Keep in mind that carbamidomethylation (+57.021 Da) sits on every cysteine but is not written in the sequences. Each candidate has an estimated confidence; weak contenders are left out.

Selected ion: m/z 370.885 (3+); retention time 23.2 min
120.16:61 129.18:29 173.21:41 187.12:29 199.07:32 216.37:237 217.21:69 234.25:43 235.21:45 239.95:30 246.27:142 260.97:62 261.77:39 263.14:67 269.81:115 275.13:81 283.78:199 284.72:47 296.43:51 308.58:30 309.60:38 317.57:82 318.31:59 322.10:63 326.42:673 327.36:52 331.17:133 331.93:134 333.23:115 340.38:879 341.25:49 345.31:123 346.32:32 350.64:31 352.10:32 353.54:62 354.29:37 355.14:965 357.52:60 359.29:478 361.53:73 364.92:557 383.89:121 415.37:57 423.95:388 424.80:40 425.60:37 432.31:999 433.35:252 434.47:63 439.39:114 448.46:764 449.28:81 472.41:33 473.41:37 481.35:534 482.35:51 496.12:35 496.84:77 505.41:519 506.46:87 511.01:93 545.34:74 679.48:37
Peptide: TNRPPLSVAR
ID confidence: very strong, 99%
Alternative assignments: none found
Modified residues: none; Elemental formula: C47H83N17O14; Explained intensity: 45%; Precursor neutral mass: 1109.633 Da
Peak labels: b2 216.37, y2 246.27, b5++ 283.78, b6++ 340.38, y3 345.31, p-H2O+++ 364.92, b7++ 383.89, y4 432.31, y8-H2O++ 439.39, y8++ 448.46, y9++ 505.41, y5 545.34, b6 679.48

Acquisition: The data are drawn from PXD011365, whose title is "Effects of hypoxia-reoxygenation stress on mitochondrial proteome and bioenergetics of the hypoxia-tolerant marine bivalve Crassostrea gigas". The sample analysed here came from Magallana gigas. Conditions of this sample: material: gill mitochondria; extract: phosphoprotein-enriched mitochondrial proteins. The proteins had been digested by trypsin. The data were collected using CID fragmentation. Expect fragment mass errors of up to 0.5 m/z.